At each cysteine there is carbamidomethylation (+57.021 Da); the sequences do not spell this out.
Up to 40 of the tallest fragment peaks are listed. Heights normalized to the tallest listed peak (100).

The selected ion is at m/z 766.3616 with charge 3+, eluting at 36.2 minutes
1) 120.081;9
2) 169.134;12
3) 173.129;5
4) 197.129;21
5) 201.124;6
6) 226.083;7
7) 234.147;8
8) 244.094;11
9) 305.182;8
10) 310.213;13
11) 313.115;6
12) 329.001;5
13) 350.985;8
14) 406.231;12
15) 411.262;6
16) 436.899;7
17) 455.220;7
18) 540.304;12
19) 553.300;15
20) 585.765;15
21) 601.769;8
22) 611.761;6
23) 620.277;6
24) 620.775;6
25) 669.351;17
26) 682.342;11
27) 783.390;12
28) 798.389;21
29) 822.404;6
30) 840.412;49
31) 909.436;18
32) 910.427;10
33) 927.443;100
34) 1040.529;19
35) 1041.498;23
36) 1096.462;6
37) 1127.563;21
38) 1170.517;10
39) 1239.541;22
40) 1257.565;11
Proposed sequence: PVITEEEENESLSGTEFTASK - 0.99
PTMs: none
Elemental formula: C97H153N23O41
Bond coverage: 15 of 20
Protein match: snRNA-activating protein complex subunit 1 (SNAPC1, Q16533)
Observed mass: 2296.063 Da
Order taken from the database: P1-V2, E8-E10, L12-S13, S20-K21
Interpreted peaks: imm. F at 120.081, a2 at 169.134, internal SL-CO at 173.129, b2 at 197.129, internal SL at 201.124, internal EN-H2O at 226.083, y2 at 234.147, internal EN at 244.094, y3 at 305.182, b3 at 310.213, y4 at 406.231, b4 at 411.262, y9-H2O 2+ at 455.220, b5 at 540.304, y5 at 553.300, b6 at 669.351, y6 at 682.342, y7 at 783.390, b7 at 798.389, y8-H2O at 822.404, y8 at 840.412, y10 at 1040.529, y11 at 1127.563, b10 at 1170.517, b11-H2O at 1239.541

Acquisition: The sample was obtained from Homo sapiens. Fragmentation = HCD.